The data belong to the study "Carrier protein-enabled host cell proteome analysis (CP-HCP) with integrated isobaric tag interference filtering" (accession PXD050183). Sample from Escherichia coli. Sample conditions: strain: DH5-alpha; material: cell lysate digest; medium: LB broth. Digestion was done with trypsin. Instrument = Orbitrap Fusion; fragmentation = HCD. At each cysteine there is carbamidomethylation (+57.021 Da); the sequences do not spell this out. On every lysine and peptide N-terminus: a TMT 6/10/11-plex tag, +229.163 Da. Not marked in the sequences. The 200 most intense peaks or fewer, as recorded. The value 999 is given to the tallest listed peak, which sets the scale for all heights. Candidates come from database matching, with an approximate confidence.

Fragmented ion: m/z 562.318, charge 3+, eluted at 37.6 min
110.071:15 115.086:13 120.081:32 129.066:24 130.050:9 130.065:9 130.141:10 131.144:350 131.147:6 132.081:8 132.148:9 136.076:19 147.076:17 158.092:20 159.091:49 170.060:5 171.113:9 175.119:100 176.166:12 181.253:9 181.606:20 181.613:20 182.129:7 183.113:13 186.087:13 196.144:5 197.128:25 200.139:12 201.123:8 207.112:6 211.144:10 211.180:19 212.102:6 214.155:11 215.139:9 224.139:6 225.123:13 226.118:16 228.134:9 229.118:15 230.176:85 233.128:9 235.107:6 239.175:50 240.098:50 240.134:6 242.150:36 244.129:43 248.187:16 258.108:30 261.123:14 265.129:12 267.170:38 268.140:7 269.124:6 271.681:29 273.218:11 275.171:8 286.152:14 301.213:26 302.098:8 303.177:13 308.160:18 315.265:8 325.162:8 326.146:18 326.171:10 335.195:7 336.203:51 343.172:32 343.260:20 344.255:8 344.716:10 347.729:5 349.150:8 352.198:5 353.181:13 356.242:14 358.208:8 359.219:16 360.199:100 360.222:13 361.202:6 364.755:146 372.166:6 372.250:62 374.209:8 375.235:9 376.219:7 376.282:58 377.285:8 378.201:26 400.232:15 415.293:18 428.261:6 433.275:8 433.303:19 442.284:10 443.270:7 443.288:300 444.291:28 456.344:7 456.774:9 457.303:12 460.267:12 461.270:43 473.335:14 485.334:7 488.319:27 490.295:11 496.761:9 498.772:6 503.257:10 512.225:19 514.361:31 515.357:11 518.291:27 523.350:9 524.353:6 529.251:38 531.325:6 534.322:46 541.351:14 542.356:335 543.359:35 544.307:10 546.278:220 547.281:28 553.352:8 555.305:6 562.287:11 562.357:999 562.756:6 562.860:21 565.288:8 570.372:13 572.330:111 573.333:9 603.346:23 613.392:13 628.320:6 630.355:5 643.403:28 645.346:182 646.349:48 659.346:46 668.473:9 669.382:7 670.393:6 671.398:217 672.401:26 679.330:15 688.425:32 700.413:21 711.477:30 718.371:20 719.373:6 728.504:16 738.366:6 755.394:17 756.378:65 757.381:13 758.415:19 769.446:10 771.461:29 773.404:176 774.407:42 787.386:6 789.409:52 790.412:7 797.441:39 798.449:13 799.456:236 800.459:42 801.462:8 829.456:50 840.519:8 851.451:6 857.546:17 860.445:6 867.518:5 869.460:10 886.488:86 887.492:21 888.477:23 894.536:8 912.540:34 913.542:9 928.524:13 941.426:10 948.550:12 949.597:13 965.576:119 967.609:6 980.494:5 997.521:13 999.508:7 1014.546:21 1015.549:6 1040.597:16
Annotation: 175.12 y1 +R | 303.18 y2 +Q | 360.20 y3 +G | 546.28 y4 +W | 645.35 y5 +V | 773.40 y6 +Q | 886.49 y7 +L | 1014.55 y8 +Q | 671.40 b5 | 799.46 b6 +Q | 912.54 b7 +L | 1040.60 b8 +Q | 158.09 y1-NH3 | 286.15 y2-NH3 | 343.17 y3-NH3 | 529.25 y4-NH3 | 265.13 y4-NH3++ | 628.32 y5-NH3 | 756.38 y6-NH3 | 869.46 y7-NH3 | 997.52 y8-NH3 | 171.11 AV internal | 186.09 GQ internal | 200.14 QV-CO internal | 201.12 VE-CO internal | 214.16 QL-CO internal | 228.13 QV internal | 229.12 VE internal | 240.10 EQ-H2O internal | 242.15 QL internal | 258.11 EQ internal | 372.17 WGQ internal | 159.09 imm W | 130.14 reporter ion | 131.14 reporter ion | 131.15 reporter ion | 132.15 reporter ion isotope | 361.20 y3 isotope | 547.28 y4 isotope | 646.35 y5 isotope | 672.40 b5 isotope | 757.38 y6-NH3 isotope | 774.41 y6 isotope | 800.46 b6 isotope | 801.46 b6 2nd isotope | 887.49 y7 isotope | 913.54 b7 isotope | 1015.55 y8 isotope
Match: AAAVEQLQVWGQR
Chance of being right: 99%
Alternatives: none
Modifications: only the fixed ones; Molecular formula: C72[13C]4H122N21[15N]O21; Intensity explained: 36%; Cleavages seen: 8 of 12; Taxon: Escherichia coli; Observed mass: 1683.932 Da; Stretches of unproven order: A1-E5